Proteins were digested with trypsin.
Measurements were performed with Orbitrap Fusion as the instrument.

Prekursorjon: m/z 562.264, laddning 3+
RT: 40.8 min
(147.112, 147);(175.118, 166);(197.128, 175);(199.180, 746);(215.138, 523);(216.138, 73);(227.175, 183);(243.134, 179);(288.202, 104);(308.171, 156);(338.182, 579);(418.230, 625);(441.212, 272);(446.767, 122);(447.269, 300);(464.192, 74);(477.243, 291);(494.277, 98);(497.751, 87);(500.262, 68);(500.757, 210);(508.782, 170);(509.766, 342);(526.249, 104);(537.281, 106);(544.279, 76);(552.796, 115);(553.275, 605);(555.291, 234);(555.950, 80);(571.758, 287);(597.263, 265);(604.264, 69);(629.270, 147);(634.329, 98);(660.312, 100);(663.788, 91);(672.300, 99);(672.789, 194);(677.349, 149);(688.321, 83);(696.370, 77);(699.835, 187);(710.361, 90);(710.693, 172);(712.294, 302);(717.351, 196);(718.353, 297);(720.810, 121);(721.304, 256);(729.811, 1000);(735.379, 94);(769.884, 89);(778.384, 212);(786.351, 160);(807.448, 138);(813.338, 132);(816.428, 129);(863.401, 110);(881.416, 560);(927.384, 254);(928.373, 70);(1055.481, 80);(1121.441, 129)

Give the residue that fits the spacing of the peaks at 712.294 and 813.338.
The gap amounts to 101.044; the matching residue is threonine (T) at residue mass 101.048.

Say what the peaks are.
y1 +R 175.118, y2 +Y 338.182, y5 +GSD 597.263, y6 +D 712.294, y7 +T 813.338, y8 +N 927.384, y8++ 464.192, y9 +K 1055.481, y10++ +S 571.758, y11++ +N[+0.9840] 629.270, y12++ +S 672.789, y13++ +N 729.811, y14++ +I 786.351, b2 +II 227.175, y12-H2O++ 663.788, y13-H2O++ 720.810, y13-NH3++ 721.304, b5-NH3 526.249, a2 199.180

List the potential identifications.
IINSN[+0.9840]SKNTDGSDYR [95%]

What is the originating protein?
Argininosuccinate lyase (GPL26_29645, A0AA41FMU1, Enterocloster citroniae), residues 513 to 527.

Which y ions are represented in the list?
y1, y2, y5, y6, y7, y8, y9, y10, y11, y12, y13 and y14.